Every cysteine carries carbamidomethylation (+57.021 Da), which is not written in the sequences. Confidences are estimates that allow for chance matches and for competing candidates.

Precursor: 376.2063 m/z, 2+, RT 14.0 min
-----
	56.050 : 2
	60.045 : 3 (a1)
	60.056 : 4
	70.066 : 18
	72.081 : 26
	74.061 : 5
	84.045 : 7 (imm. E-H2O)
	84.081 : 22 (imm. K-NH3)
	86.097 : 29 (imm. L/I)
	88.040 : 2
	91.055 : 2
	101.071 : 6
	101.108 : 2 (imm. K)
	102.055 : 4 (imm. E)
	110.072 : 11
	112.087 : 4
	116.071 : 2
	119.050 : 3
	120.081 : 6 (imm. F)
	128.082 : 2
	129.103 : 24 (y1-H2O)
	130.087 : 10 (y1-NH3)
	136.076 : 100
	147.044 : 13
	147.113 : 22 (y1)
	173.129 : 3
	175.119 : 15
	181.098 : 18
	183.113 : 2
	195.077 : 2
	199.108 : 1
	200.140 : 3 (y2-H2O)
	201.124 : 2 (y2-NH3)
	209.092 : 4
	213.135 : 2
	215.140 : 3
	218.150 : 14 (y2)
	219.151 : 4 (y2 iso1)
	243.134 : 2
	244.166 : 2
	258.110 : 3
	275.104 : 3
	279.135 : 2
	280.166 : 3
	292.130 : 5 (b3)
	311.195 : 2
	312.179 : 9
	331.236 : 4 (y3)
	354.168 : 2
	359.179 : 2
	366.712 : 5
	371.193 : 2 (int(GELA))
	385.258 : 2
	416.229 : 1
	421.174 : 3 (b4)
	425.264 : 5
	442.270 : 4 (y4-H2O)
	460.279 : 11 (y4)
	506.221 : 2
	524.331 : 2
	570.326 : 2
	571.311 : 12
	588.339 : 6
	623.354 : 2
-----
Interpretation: SFGELAK
Estimated probability: 0.55
Competing matches: TM[+15.9949]TALAK (confidence 0.40)
Observed mass: 750.398 Da

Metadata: Species: Mus musculus. Sample details: material: brain tryptic digest; dose: 100 ng peptide injected. Cleavage enzyme: trypsin. Data were collected with HCD fragmentation on Q Exactive.